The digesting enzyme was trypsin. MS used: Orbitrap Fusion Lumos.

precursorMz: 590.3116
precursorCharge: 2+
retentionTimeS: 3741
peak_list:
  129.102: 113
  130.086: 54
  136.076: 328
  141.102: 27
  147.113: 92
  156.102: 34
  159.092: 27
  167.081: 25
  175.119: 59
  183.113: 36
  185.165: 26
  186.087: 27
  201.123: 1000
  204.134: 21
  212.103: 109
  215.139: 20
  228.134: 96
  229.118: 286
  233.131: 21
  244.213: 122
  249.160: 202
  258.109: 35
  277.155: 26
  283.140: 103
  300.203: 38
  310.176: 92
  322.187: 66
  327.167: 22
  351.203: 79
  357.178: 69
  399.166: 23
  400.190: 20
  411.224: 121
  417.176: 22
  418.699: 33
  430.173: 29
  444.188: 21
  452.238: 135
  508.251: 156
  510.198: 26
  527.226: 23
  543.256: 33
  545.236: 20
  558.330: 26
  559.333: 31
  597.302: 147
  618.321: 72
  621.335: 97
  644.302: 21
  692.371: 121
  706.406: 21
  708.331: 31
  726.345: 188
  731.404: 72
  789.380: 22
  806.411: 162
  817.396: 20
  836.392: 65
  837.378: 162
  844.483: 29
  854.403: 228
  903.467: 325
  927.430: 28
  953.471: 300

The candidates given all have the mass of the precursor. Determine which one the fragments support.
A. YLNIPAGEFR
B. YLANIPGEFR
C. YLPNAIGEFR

The peptide is YLPNAIGEFR (C). b and y ions with a match: 6 for A, 6 for B and 9 for C.

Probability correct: 99%
Matched peaks:
mz,ion
175.119,y1
322.187,y2
508.251,y4
621.335,y5
692.371,y6
806.411,y7
903.467,y8
452.238,y8++
277.155,b2
789.380,y7-NH3
249.160,a2
283.140,internal-PNA
136.076,immonium Y
Likely interfering peptide: DIVQEWTYK (2+, m/z 591.30): y1 147.113, b2 229.118, y2 310.176, y3 411.224, y4 597.302, y5 726.345, y6 854.403, y7 953.471